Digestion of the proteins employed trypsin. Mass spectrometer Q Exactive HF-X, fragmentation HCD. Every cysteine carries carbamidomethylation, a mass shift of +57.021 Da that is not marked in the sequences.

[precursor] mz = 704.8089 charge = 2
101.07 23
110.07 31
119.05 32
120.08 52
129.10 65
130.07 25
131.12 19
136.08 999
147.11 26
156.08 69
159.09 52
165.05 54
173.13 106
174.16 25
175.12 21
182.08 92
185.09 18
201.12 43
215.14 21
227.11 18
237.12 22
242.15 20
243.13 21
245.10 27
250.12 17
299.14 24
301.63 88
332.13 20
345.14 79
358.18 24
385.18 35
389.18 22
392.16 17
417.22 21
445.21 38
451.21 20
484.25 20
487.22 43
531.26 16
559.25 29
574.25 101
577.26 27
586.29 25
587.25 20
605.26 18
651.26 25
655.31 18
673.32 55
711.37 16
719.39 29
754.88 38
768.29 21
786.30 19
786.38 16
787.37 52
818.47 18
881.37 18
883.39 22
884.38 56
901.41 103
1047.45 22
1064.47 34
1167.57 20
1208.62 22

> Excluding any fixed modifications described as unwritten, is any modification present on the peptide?
Yes (oxidation on M3).

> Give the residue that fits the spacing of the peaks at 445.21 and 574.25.
For a gap of 129.04, the match is glutamate (E), with residue mass 129.04.

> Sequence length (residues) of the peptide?
11 amino acid residues.

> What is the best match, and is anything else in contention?
1) SPM[Oxidation]IEVNNYYY - 95%

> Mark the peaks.
| m/z | ion |
|---|---|
| 182.08 | y1 |
| 345.14 | y2 |
| 185.09 | b2 |
| 332.13 | b3 |
| 445.21 | b4 |
| 574.25 | b5 |
| 673.32 | b6 |
| 787.37 | b7 |
| 901.41 | b8 |
| 1064.47 | b9 |
| 655.31 | b6-H2O |
| 883.39 | b8-H2O |
| 884.38 | b8-NH3 |
| 1047.45 | b9-NH3 |
| 417.22 | a4 |
| 215.14 | internal IE-CO |
| 243.13 | internal IE |
| 245.10 | internal PM[Oxidation] |
| 358.18 | internal PM[Oxidation]I |
| 392.16 | internal NNY |
| 487.22 | internal PM[Oxidation]IE |
| 586.29 | internal PM[Oxidation]IEV |
| 136.08 | imm. Y |

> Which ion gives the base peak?
You are looking at imm. Y at m/z 136.08, which corresponds to the immonium ion of tyrosine.

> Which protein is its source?
IZUMO1 receptor, JUNO L homeolog precursor (izumo1r.L, Q6GPF7), residues 61 to 71 (not unique: other genes encoding it, 2).